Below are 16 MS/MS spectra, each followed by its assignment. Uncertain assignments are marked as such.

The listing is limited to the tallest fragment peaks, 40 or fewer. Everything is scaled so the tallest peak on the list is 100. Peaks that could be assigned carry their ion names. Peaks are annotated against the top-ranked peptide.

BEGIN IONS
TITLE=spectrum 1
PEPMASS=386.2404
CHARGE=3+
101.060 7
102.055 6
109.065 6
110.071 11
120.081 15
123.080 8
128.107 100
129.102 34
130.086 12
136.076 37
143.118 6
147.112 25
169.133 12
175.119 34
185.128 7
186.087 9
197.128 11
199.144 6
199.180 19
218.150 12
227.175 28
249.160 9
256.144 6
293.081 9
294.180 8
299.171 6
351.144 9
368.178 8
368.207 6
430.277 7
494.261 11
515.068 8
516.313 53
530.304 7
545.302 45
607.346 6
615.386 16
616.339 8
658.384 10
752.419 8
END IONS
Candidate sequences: no reliable match
Measured neutral mass: 1155.699 Da

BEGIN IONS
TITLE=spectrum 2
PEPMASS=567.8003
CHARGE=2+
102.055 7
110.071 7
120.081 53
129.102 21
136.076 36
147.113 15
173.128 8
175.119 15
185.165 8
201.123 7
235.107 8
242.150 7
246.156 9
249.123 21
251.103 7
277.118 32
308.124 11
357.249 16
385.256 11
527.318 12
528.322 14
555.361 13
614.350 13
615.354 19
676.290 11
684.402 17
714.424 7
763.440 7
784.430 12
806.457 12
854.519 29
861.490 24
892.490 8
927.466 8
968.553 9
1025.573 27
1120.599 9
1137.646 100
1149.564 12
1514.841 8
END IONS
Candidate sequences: no confident match
Measured neutral mass: 1133.586 Da

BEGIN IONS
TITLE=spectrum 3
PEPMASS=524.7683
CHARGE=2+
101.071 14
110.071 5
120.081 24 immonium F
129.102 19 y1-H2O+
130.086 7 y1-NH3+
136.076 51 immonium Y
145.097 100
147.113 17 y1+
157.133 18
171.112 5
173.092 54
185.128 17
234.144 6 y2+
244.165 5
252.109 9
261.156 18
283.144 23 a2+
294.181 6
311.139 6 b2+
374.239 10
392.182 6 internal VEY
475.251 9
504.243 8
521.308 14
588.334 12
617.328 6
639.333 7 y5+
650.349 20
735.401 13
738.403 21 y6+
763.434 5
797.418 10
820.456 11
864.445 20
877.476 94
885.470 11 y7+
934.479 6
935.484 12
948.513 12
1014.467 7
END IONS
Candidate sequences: {"YFVEYISK": "85%"}
Backbone bonds with an ion: 5 of 7 | Measured neutral mass: 1047.522 Da

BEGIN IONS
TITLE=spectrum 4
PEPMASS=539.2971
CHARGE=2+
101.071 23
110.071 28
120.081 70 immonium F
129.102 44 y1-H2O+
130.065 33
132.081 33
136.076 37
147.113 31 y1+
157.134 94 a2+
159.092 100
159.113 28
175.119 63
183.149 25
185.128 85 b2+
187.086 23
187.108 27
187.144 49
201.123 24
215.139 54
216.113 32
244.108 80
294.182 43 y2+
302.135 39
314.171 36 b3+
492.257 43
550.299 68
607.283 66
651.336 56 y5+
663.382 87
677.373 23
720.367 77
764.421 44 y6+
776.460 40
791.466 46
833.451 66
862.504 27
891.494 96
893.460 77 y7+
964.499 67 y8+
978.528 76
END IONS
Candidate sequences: {"LAEILEDFK": "90%"}
Backbone bonds with an ion: 6 of 8 | Measured neutral mass: 1076.580 Da

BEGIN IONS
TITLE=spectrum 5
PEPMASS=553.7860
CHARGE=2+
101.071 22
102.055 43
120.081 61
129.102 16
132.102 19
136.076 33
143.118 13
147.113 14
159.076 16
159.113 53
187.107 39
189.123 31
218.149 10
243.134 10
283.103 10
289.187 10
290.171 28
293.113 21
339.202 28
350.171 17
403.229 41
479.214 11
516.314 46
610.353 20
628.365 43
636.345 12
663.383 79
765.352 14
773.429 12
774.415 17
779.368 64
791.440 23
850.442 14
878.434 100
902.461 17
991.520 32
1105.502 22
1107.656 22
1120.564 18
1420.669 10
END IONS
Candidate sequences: unassigned
Measured neutral mass: 1105.557 Da

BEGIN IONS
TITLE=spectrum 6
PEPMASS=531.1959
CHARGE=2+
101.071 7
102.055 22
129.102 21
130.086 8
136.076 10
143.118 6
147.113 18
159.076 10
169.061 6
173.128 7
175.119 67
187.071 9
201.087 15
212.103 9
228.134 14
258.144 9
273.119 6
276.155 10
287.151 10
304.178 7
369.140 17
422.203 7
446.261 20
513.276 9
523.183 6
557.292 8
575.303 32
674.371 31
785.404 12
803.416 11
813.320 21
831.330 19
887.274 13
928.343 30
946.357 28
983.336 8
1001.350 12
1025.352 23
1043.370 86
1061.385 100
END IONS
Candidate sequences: not identified
Measured neutral mass: 1060.377 Da

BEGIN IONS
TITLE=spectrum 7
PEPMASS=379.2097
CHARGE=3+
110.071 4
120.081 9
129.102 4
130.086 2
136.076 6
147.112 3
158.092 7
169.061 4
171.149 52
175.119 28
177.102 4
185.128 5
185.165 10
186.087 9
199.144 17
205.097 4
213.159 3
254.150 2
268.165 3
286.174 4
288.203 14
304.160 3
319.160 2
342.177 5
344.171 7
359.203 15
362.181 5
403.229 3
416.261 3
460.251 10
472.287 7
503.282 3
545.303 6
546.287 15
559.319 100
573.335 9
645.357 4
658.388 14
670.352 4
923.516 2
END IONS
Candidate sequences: no peptide assigned
Measured neutral mass: 1134.607 Da

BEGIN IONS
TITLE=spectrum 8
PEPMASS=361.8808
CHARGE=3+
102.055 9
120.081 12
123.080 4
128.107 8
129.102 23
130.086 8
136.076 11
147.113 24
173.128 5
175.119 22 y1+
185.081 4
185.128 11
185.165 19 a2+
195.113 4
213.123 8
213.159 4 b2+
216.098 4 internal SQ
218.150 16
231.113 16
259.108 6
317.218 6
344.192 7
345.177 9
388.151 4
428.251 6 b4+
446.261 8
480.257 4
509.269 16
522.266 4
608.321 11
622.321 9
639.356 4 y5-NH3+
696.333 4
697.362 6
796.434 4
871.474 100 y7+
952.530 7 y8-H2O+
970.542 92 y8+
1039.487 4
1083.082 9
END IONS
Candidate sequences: {"IVSQIRPDR": "35%"}
Measured neutral mass: 1082.621 Da

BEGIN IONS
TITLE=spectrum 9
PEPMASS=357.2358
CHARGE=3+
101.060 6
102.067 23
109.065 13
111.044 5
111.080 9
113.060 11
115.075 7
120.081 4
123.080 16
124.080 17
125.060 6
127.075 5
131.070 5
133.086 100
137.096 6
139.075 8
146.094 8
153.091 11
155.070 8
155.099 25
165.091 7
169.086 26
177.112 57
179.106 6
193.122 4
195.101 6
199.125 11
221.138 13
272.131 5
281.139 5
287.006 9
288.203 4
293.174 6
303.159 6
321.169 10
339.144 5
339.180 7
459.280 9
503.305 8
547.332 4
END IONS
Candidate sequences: not identified
Measured neutral mass: 1068.686 Da

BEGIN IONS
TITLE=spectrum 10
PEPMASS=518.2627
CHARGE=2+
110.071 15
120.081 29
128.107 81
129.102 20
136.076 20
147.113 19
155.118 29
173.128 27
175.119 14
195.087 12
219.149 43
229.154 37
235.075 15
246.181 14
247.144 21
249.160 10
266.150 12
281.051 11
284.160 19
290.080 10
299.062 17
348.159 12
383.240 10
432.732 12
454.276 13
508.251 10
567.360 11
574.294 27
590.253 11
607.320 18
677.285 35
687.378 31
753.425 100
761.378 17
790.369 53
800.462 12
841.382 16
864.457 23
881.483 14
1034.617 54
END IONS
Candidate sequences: no reliable match
Measured neutral mass: 1034.511 Da

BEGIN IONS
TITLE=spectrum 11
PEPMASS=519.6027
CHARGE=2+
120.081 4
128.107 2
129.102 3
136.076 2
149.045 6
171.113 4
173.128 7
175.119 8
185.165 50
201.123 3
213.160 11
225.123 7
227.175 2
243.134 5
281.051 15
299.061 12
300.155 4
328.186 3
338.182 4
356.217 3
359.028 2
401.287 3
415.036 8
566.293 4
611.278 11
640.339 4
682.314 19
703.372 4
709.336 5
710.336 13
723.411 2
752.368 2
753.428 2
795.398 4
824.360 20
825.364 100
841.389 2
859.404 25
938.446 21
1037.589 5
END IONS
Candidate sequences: unidentified
Measured neutral mass: 1037.191 Da

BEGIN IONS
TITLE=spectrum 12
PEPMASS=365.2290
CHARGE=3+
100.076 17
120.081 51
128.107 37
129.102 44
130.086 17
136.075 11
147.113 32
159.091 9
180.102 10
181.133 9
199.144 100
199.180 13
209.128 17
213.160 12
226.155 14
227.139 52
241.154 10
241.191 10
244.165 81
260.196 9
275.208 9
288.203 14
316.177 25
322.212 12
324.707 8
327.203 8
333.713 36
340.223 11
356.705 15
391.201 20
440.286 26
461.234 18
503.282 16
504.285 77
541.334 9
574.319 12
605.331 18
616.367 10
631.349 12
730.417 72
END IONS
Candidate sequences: no peptide assigned
Measured neutral mass: 1092.665 Da

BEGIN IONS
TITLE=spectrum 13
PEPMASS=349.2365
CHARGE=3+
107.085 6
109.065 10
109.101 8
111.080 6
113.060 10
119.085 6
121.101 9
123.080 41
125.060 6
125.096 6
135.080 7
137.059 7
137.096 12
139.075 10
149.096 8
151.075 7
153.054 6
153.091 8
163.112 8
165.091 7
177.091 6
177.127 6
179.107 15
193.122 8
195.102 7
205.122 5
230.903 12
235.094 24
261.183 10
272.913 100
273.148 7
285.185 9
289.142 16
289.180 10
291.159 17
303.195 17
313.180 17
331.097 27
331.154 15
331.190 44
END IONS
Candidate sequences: no confident match
Measured neutral mass: 1044.688 Da

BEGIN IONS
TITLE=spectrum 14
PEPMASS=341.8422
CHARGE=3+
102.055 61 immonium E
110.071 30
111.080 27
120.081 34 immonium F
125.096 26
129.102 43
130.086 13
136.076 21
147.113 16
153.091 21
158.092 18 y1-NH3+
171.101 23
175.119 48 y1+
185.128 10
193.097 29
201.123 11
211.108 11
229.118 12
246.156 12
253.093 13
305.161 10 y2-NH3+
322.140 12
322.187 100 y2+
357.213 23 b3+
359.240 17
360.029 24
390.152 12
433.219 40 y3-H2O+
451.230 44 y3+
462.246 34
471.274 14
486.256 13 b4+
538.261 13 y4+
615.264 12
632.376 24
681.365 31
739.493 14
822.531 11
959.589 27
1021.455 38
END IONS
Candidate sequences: {"KLDESEFR": "95%"}
Backbone bonds with an ion: 5 of 7 | Measured neutral mass: 1022.505 Da

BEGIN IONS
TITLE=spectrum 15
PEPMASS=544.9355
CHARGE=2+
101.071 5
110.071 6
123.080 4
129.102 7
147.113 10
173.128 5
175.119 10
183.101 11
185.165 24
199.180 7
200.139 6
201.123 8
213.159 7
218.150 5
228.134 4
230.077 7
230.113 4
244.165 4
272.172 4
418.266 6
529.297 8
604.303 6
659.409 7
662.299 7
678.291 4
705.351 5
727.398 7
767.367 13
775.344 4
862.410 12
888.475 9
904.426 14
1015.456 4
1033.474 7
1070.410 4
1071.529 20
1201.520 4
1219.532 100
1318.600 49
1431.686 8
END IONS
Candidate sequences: none found
Measured neutral mass: 1087.856 Da

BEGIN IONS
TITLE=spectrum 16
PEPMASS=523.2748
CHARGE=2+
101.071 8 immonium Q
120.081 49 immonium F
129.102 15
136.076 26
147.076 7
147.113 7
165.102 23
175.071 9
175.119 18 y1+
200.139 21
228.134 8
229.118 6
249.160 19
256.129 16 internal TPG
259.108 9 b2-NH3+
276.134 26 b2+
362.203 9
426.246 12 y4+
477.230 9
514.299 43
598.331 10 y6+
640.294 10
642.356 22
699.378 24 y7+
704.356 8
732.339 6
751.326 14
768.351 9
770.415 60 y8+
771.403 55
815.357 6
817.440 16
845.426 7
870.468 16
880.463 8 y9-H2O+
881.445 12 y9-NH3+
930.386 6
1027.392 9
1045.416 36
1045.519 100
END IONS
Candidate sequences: {"FQATATPGPR": "95%"}
Backbone bonds with an ion: 5 of 9 | Measured neutral mass: 1044.535 Da

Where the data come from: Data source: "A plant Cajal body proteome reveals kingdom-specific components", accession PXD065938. Organism of origin: Nicotiana benthamiana. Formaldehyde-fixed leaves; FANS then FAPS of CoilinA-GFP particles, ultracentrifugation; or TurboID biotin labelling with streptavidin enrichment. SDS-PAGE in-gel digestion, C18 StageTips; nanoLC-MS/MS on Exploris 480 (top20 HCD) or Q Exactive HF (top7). Enzyme: trypsin. These are deconvoluted peaks, so an ion of higher charge, the precursor included, can appear at its 1+ m/z.